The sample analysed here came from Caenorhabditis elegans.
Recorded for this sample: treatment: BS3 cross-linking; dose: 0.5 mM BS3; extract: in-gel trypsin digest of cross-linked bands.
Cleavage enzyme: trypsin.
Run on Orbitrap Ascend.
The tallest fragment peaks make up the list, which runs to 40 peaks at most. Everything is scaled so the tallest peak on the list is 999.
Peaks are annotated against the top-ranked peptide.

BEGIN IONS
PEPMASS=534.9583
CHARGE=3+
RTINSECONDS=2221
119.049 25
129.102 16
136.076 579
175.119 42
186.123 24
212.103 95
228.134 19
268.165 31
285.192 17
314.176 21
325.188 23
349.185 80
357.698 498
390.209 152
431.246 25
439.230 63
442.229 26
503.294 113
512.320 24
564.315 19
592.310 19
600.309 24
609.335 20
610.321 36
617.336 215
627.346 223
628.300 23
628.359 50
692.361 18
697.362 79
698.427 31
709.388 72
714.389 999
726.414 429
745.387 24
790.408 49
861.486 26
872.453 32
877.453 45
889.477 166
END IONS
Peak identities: 175.119 -> y1, 390.209 -> y3, 503.294 -> y4, 617.336 -> y5, 714.389 -> y6, 357.698 -> y6(2+), 877.453 -> y7, 439.230 -> y7(2+), 285.192 -> b2, 512.320 -> b4, 627.346 -> b5, 314.176 -> b5(2+), 726.414 -> b6, 889.477 -> b7, 600.309 -> y5-NH3, 697.362 -> y6-NH3, 349.185 -> y6-NH3(2+), 268.165 -> b2-NH3, 609.335 -> b5-H2O, 610.321 -> b5-NH3, 709.388 -> b6-NH3, 872.453 -> b7-NH3, 861.486 -> a7, 212.103 -> internal-PN, 228.134 -> internal-NL, 325.188 -> internal-PNI, 442.229 -> internal-NLDV, 136.076 -> immonium Y
Peptide call: VK(cam)NLDVYPNISQR
Certainty: 0.40
Not ruled out: (cam)-VKNLDVYPNISQR - 0.35
The peaks do not settle the modification site.
Precursor neutral mass: 1601.853 Da